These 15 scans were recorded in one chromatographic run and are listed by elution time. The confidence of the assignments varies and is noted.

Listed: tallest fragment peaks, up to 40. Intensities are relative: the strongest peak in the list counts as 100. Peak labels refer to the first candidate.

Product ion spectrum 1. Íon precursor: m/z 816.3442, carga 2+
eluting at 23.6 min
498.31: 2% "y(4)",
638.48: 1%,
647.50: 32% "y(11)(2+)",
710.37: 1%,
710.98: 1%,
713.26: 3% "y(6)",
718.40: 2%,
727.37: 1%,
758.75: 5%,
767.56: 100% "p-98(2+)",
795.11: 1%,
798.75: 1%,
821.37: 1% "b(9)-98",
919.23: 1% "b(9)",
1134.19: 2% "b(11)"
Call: GGGS(ph)PPRDDSQPPER
Estimated confidence: strong, 90%
Could also be: -
Calculated mass: 1630.6737 Da | Error: +0.1 ppm | Backbone bonds with an ion: 3 of 14 | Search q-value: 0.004 | Protein: Transcription factor IIIB 90 kDa subunit (Brf1, Q8CFK2) | Neutral mass: 1630.674 Da | Order not shown by the fragments: G1-S4, P5-D9, S10-Q11, P12-R15

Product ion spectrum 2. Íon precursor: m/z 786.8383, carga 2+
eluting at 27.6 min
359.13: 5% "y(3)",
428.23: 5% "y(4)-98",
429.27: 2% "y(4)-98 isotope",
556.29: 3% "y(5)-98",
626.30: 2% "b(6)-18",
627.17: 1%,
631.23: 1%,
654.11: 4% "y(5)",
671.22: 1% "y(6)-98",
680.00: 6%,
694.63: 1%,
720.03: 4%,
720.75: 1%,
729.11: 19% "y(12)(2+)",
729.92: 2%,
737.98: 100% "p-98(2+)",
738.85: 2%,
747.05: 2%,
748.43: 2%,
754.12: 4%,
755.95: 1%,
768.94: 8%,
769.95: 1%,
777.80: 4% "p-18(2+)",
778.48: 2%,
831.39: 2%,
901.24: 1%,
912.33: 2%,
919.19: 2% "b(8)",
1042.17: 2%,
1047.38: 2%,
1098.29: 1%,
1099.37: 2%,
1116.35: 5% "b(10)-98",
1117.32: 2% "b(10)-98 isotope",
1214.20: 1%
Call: DVNTTIC(cam)DKS(ph)PSR
Estimated confidence: very strong, 98%
Could also be: -
Calculated mass: 1571.6651 Da | Error: -1.9 ppm | Backbone bonds with an ion: 3 of 12 | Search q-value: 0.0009 | Protein: Synaptonemal complex protein 2 (Sycp2, Q9CUU3) | Neutral mass: 1571.662 Da | Order not shown by the fragments: V2-D8, K9-S10, P11-R13

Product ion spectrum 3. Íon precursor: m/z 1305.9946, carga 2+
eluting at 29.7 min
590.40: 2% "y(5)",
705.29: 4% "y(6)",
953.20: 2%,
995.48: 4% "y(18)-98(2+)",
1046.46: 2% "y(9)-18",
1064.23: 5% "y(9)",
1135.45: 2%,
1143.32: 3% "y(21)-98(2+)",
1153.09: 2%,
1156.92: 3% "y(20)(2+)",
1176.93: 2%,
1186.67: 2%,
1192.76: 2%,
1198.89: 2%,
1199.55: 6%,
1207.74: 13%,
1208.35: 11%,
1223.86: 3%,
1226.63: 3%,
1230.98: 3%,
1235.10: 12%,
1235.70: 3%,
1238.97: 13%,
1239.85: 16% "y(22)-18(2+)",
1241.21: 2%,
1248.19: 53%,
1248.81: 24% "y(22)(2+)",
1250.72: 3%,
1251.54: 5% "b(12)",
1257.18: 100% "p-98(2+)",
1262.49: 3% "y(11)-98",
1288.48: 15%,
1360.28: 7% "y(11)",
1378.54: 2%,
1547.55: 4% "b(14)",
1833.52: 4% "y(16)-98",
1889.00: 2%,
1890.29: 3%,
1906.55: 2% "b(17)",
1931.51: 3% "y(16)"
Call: NLAKPGVTS(ph)TSDS(ph)EDEDDQEGEK
Estimated confidence: very weak, 35%
Could also be: NLAKPGVT(ph)STSDS(ph)EDEDDQEGEK - very weak, 20%; NLAKPGVTST(ph)SDS(ph)EDEDDQEGEK - very weak, 20%; NLAKPGVTSTS(ph)DS(ph)EDEDDQEGEK - very weak, 15%
The site of the modification is ambiguous.
Protein: PC4 and SFRS1-interacting protein (Psip1, Q99JF8) | Neutral mass: 2609.975 Da

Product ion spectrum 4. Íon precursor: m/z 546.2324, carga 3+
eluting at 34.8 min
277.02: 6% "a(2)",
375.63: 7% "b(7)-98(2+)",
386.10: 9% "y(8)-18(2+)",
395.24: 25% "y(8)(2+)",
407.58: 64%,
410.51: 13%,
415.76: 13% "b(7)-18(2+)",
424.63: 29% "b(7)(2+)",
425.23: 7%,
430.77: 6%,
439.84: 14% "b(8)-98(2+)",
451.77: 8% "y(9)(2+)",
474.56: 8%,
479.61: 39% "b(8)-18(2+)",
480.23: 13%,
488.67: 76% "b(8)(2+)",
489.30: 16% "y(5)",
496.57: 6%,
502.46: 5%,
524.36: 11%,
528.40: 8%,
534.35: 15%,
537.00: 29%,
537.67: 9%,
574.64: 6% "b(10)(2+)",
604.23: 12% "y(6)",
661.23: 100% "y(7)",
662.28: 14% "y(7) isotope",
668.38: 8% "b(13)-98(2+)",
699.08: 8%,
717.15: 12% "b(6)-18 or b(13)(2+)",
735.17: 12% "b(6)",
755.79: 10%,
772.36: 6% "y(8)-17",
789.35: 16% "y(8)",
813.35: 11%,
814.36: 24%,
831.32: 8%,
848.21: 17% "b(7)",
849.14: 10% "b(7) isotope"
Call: S(ph)HSLDDLQGDADVGK
Estimated confidence: moderate, 65%
Could also be: SHS(ph)LDDLQGDADVGK - very weak, 35%
The site of the modification is ambiguous.
Protein: SAM and SH3 domain-containing protein 1 (Sash1, P59808) | Neutral mass: 1635.675 Da

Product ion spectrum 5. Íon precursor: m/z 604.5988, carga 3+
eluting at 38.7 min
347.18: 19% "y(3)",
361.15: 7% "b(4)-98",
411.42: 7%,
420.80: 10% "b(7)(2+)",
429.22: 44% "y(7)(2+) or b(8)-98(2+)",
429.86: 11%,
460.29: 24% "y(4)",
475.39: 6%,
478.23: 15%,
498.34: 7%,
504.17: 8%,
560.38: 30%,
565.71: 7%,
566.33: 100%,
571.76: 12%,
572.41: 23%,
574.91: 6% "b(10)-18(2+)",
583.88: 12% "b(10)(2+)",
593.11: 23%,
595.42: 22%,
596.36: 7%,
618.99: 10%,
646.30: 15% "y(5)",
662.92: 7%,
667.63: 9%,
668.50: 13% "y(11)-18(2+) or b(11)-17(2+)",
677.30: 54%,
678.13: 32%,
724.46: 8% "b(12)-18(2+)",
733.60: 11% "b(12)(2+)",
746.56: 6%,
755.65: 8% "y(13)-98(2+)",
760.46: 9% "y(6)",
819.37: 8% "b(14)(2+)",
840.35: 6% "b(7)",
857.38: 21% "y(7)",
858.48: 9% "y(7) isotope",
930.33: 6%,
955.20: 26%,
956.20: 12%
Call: FGSS(ph)PQRDPNWIGDR
Estimated confidence: moderate, 65%
Could also be: FGS(ph)SPQRDPNWIGDR - very weak, 30%
The site of the modification is ambiguous.
Protein: Protein CASC3 (Casc3, Q8K3W3) | Neutral mass: 1810.775 Da

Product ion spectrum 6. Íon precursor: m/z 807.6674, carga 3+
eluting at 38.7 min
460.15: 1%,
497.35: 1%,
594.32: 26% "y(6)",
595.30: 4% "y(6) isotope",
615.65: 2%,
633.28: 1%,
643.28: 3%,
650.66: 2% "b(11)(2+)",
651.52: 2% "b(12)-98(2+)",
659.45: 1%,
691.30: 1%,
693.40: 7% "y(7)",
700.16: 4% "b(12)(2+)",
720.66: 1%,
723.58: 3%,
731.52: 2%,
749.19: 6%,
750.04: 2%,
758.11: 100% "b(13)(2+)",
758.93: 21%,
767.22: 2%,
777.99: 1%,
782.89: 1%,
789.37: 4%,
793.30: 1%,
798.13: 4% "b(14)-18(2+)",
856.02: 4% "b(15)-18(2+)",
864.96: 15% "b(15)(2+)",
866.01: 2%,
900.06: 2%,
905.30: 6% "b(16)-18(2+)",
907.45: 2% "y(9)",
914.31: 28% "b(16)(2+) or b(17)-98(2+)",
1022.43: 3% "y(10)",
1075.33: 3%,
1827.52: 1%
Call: TFS(ph)HSDGEDEDVDVDVPGPAPR
Estimated confidence: very weak, 35%
Could also be: TFSHS(ph)DGEDEDVDVDVPGPAPR - very weak, 30%; T(ph)FSHSDGEDEDVDVDVPGPAPR - very weak, 20%
The site of the modification is ambiguous.
Protein: High affinity cAMP-specific and IBMX-insensitive 3',5'-cyclic phosphodiesterase 8A (Pde8a, O88502) | Neutral mass: 2419.980 Da

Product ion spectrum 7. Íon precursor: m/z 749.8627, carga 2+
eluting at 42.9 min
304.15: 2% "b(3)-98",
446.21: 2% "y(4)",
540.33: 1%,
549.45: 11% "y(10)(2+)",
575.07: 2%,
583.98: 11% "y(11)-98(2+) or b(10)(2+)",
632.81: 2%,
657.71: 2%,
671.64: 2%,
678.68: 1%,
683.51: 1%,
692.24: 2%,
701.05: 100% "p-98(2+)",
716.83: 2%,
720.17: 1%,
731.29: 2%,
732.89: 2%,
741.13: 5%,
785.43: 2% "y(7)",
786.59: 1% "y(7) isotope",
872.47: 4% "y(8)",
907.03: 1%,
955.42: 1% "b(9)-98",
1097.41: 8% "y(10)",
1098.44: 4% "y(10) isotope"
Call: SFS(ph)PKSPLELGEK
Estimated confidence: strong, 95%
Could also be: -
Calculated mass: 1497.7116 Da | Error: -0.5 ppm | Backbone bonds with an ion: 4 of 12 | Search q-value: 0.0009 | Protein: NGFI-A-binding protein 2 (Nab2, Q61127) | Neutral mass: 1497.711 Da | Order not shown by the fragments: S1-S3, P4-K5, P7-E9, L10-K13

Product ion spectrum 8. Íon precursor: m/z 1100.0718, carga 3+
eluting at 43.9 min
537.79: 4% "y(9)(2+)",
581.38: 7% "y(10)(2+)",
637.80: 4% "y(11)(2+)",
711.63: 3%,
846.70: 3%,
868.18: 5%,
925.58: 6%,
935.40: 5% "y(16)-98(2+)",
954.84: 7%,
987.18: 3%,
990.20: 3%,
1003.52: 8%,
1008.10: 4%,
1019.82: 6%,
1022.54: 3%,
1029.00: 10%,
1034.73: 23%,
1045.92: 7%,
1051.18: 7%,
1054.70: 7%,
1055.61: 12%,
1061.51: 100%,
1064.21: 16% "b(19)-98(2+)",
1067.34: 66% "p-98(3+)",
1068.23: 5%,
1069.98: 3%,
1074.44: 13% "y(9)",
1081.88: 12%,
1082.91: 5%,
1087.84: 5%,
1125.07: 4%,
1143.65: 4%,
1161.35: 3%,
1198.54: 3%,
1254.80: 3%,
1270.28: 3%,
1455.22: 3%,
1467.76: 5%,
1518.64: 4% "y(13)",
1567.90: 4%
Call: ELSGSC(cam)DHQEGMS(ph)S(ph)DDELSPAEMTNFHK
Estimated confidence: very weak, 30%
Could also be: ELS(ph)GSC(cam)DHQEGMS(ph)SDDELSPAEMTNFHK - very weak, 15%; ELS(ph)GSC(cam)DHQEGMSS(ph)DDELSPAEMTNFHK - very weak, 15%; ELSGS(ph)C(cam)DHQEGMS(ph)SDDELSPAEMTNFHK - very weak, 10%
The site of the modification is ambiguous.
Neutral mass: 3297.194 Da

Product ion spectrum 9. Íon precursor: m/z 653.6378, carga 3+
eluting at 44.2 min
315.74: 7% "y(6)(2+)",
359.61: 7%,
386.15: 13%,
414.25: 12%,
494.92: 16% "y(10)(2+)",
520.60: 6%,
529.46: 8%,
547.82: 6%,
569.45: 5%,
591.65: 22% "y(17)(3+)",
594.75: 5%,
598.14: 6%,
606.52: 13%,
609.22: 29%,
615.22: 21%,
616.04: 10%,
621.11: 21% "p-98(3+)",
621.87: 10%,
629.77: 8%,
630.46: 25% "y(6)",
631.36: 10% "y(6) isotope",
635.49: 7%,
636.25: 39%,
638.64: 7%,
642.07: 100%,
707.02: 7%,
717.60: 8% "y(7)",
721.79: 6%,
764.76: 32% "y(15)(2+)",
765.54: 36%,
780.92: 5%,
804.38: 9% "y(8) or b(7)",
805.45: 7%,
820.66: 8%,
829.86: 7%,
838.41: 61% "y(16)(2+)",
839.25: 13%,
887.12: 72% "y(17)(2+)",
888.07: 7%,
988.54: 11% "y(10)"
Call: WPFSGKTS(ph)PSSSPASLSR
Estimated confidence: moderate, 70%
Could also be: WPFS(ph)GKTSPSSSPASLSR - very weak, 15%; WPFSGKT(ph)SPSSSPASLSR - very weak, 5%
The site of the modification is ambiguous.
Protein: Choline-phosphate cytidylyltransferase A (Pcyt1a, P49586) | Neutral mass: 1957.892 Da

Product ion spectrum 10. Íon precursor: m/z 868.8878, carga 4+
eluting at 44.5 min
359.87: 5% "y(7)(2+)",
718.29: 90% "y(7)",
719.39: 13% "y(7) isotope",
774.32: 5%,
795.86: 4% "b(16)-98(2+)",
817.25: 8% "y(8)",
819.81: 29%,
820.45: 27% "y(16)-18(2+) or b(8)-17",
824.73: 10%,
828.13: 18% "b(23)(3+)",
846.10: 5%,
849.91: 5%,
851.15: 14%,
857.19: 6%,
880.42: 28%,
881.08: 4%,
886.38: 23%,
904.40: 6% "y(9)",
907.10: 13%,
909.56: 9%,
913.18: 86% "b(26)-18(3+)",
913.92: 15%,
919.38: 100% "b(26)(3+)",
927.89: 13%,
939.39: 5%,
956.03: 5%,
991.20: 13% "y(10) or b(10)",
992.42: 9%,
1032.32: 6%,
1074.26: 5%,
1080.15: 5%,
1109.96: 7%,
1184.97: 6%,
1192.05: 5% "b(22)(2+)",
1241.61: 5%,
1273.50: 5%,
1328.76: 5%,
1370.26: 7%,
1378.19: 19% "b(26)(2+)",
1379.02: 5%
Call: RVSGPDPKPGSNC(cam)S(ph)PAQS(ph)ALSEVSSVPTNGMAK
Estimated confidence: very weak, 15%
Could also be: RVS(ph)GPDPKPGSNC(cam)S(ph)PAQSALSEVSSVPTNGMAK - very weak, 15%; RVSGPDPKPGSNC(cam)S(ph)PAQSALS(ph)EVSSVPTNGMAK - very weak, 15%; RVSGPDPKPGS(ph)NC(cam)S(ph)PAQSALSEVSSVPTNGMAK - very weak, 5%
The site of the modification is ambiguous.
Neutral mass: 3471.522 Da

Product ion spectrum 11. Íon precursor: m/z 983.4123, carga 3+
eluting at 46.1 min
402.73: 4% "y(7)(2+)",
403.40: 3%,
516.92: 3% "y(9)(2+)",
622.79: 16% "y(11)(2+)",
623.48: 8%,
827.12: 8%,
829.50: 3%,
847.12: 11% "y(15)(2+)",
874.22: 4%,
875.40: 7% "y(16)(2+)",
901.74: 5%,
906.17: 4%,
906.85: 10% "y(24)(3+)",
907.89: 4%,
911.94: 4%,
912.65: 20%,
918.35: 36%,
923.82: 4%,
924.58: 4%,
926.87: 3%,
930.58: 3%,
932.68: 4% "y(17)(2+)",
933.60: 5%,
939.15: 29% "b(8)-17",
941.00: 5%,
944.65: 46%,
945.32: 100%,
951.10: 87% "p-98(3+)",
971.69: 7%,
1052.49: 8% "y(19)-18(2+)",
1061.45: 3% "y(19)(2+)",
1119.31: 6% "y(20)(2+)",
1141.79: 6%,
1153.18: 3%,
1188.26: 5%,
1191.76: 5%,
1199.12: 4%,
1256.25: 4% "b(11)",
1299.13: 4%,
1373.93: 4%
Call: TEARSS(ph)DEENGPPSS(ph)PDLDRIAASMR
Estimated confidence: very weak, 30%
Could also be: TEARS(ph)SDEENGPPSS(ph)PDLDRIAASMR - very weak, 25%; T(ph)EARSSDEENGPPSS(ph)PDLDRIAASMR - very weak, 15%; TEARSS(ph)DEENGPPS(ph)SPDLDRIAASMR - very weak, 5%
The site of the modification is ambiguous.
Neutral mass: 2947.215 Da

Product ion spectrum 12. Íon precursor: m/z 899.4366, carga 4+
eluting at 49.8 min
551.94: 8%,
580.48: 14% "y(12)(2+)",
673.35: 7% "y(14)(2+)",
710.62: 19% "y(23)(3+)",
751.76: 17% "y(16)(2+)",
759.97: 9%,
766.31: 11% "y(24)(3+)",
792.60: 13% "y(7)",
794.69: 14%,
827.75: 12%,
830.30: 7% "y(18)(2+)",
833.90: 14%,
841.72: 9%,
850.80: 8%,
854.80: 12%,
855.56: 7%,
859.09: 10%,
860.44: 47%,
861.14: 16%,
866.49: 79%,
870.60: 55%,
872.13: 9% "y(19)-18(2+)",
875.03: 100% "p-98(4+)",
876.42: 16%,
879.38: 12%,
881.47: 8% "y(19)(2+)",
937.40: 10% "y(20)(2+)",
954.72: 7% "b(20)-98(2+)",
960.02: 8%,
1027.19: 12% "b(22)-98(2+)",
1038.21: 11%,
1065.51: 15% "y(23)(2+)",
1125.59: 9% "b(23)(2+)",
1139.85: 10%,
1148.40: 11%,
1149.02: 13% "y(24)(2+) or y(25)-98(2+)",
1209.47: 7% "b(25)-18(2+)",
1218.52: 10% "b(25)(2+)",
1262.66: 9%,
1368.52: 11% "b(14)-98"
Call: AHSS(ph)PASLQLGAVS(ph)PGTLTASGVVSGPAAAPAAQHLR
Estimated confidence: weak, 40%
Could also be: AHS(ph)SPASLQLGAVS(ph)PGTLTASGVVSGPAAAPAAQHLR - very weak, 10%; AHSSPAS(ph)LQLGAVS(ph)PGTLTASGVVSGPAAAPAAQHLR - very weak, 10%; AHSS(ph)PAS(ph)LQLGAVSPGTLTASGVVSGPAAAPAAQHLR - very weak, 10%
The site of the modification is ambiguous.
Neutral mass: 3593.717 Da

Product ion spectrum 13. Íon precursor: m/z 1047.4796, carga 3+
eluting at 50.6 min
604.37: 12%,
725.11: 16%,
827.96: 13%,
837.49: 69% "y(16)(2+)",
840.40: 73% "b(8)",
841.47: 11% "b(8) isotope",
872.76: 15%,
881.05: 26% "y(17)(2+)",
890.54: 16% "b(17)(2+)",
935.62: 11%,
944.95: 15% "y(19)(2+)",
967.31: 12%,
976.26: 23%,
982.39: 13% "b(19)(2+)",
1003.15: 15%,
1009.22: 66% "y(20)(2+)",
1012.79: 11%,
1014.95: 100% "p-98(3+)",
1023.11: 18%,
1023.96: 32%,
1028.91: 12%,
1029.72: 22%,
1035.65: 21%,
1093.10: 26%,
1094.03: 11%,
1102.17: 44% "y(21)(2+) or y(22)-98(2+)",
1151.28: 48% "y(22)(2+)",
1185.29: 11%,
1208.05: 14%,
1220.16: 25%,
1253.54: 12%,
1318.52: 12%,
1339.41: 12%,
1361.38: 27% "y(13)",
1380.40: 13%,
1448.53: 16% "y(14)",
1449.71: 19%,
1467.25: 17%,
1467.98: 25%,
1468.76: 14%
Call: KPSLVSDLPWEGASPQSPSFSGSEDSGS(ph)PK
Estimated confidence: weak, 50%
Could also be: KPSLVSDLPWEGASPQSPSFSGS(ph)EDSGSPK - very weak, 10%; KPSLVSDLPWEGASPQSPSFS(ph)GSEDSGSPK - very weak, 10%; KPSLVSDLPWEGASPQSPSFSGSEDS(ph)GSPK - very weak, 10%
The site of the modification is ambiguous.
Protein: Beta-2-syntrophin (Sntb2, Q61235) | Neutral mass: 3139.417 Da

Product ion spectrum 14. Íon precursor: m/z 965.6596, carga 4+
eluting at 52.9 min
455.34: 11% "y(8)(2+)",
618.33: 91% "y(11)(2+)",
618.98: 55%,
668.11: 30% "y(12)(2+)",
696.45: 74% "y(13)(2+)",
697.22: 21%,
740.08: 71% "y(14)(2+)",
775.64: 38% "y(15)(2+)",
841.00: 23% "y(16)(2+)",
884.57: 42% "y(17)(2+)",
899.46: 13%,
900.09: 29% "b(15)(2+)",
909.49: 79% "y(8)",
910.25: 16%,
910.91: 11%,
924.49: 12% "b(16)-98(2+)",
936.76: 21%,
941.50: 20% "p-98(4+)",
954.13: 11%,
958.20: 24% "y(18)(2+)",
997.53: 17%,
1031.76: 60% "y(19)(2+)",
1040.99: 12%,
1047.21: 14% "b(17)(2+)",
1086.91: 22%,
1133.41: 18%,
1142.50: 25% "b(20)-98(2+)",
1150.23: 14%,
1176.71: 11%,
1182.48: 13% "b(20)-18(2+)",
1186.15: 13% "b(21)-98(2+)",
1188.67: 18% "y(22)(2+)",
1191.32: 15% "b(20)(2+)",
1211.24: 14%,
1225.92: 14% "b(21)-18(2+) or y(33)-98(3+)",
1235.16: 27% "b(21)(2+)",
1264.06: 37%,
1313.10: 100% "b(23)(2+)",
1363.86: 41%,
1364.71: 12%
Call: SAFKLDS(ph)DS(ph)DEEDAQFFSMASGVPQTPAPEPSRR
Estimated confidence: weak, 40%
Could also be: S(ph)AFKLDSDS(ph)DEEDAQFFSMASGVPQTPAPEPSRR - very weak, 25%; S(ph)AFKLDS(ph)DSDEEDAQFFSMASGVPQTPAPEPSRR - very weak, 25%
The site of the modification is ambiguous.
Protein: Autophagy-related protein 2 homolog A (Atg2a, Q6P4T0) | Neutral mass: 3858.609 Da

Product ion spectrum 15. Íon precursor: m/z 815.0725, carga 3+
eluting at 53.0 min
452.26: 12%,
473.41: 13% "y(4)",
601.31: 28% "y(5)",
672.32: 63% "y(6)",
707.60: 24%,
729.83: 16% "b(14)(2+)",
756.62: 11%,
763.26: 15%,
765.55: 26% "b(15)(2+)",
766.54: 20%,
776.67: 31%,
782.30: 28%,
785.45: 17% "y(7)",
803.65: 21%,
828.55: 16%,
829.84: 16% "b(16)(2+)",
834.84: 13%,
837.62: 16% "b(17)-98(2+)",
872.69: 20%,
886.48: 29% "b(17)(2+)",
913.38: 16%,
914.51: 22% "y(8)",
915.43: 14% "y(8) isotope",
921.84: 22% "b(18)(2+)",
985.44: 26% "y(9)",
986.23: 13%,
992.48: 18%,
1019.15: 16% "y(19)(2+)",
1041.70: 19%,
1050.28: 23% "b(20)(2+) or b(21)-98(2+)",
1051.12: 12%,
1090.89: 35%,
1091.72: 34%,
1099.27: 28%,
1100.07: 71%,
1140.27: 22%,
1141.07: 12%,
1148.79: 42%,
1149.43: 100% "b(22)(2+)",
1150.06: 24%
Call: VHGLPTTS(ph)PSGVNMAELAQQVVK
Estimated confidence: moderate, 65%
Could also be: VHGLPTTSPS(ph)GVNMAELAQQVVK - very weak, 25%
The site of the modification is ambiguous.
Protein: Transcription factor EB (Tfeb, Q9R210) | Neutral mass: 2442.196 Da

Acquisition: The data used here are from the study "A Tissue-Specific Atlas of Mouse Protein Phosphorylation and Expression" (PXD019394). Species sampled: Mus musculus. Sample details: run type: fraction series; material: testis; extract: phosphopeptides, SCX-IMAC enrichment; fraction: 8. Cleavage enzyme: trypsin. The measurements used LTQ Orbitrap as the mass spectrometer and CID for fragmentation. Fragment m/z values are accurate only to about 0.5.